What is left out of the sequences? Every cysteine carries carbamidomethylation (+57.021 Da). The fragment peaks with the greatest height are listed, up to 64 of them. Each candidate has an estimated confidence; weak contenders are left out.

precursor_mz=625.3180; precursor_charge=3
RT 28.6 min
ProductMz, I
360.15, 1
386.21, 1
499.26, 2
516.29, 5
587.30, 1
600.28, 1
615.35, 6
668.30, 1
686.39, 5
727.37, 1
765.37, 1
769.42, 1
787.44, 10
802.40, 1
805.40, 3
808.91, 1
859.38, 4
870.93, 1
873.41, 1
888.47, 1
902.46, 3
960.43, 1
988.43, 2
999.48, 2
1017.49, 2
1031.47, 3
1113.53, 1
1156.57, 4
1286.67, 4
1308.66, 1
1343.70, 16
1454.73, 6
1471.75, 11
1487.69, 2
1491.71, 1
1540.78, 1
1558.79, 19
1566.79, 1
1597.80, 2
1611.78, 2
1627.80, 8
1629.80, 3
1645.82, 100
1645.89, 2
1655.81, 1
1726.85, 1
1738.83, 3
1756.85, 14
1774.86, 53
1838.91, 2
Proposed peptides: {"VESSQGIRDDTAVNNIR": "very high, 99%"}
Formula: C75H128N26O30; Calculated monoisotopic mass: 1872.9290 Da; Neutral mass: 1872.932 Da; Order not shown by the fragments: N14-R17
Explained peaks: 516.29: y4 | 615.35: y5 | 686.39: y6 | 787.44: y7 | 902.46: y8 | 1017.49: y9 | 587.30: y10^2 | 1286.67: y11 | 1343.70: y12 | 1471.75: y13 | 1558.79: y14 | 1645.82: y15 | 1774.86: y16 | 499.26: y4-17 | 769.42: y7-18 | 999.48: y9-18 | 1156.57: y10-17 | 1454.73: y13-17 | 727.37: y13-18^2 | 1540.78: y14-18 | 1627.80: y15-18 | 1756.85: y16-18 | 360.15: int. SSQG

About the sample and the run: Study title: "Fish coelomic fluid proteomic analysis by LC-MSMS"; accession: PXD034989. The digestion used trypsin. Analysis was carried out on timsTOF Pro.